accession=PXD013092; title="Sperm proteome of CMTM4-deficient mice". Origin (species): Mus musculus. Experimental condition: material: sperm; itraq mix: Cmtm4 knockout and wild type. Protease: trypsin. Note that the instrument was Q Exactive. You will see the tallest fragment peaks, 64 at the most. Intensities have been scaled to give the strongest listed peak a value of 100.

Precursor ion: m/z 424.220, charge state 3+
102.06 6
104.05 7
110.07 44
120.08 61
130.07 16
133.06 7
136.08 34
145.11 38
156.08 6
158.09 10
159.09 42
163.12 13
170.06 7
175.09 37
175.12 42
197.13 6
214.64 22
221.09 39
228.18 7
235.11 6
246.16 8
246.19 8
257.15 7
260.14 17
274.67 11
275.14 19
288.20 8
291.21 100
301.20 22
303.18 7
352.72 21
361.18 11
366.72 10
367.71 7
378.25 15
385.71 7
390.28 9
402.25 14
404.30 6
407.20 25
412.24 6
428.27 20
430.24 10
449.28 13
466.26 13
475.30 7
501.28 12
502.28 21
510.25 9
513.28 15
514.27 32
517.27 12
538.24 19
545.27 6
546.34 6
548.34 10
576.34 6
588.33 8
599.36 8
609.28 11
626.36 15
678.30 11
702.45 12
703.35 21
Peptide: (+144.10)-DFMASFHK(+144.10) (99%)
Mods: an iTRAQ 4-plex tag on the N-terminus and an iTRAQ 4-plex tag on K8
Chemical formula: C53[13C]6H87N13[15N]2O14S
Share of listed intensity explained: 35%
Cleavages seen: 6 of 7
Species: Mus musculus
Neutral mass: 1269.638 Da
Residues the ladder does not order: S5-F6
Peak identities:
mz,ion
291.21,y1
428.27,y2
214.64,y2++
260.14,b1
407.20,b2
538.24,b3
609.28,b4
678.30,b5-H2O
510.25,a3
104.05,M immonium
110.07,H immonium
120.08,F immonium
145.11,whole tag